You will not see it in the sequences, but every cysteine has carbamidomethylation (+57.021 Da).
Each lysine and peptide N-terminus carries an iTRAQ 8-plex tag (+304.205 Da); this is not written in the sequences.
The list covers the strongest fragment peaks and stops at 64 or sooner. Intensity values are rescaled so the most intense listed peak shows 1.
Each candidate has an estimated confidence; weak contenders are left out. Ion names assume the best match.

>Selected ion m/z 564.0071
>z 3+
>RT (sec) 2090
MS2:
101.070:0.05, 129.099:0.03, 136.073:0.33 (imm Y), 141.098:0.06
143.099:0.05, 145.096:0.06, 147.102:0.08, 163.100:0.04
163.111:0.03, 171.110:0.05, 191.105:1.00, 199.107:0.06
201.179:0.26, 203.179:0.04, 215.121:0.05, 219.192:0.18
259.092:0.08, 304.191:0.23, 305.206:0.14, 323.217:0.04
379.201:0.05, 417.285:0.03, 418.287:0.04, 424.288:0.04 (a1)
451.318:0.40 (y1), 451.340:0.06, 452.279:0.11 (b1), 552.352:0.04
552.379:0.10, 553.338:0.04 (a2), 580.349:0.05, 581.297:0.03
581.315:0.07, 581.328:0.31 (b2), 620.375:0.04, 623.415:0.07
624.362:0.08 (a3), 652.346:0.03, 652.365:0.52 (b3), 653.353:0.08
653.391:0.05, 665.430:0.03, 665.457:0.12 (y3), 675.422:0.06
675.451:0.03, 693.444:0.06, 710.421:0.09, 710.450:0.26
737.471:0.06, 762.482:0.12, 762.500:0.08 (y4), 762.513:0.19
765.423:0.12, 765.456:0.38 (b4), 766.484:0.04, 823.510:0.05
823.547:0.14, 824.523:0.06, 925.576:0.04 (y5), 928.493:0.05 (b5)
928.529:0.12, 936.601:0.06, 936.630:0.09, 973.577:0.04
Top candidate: FEAIYPTLK 99%
Mods: only the fixed ones | Elemental formula: C67[13C]14H128N16[15N]2O20 | Theoretical neutral mass: 1688.9963 Da | Bond coverage: 7 of 8 | Source protein: Transmembrane protein (Ahy_A03g010258, A0A445DLS6) | Residues: 414-422 | Taxon: Arachis hypogaea

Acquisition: Organism: Arachis hypogaea. Conditions of this sample: run type: fraction series; material: shell; extract: high-pH reversed-phase peptide fraction; itraq channels: mixed treatment conditions. Peptides were generated by digestion with trypsin. Mass spectrometer: TripleTOF 5600.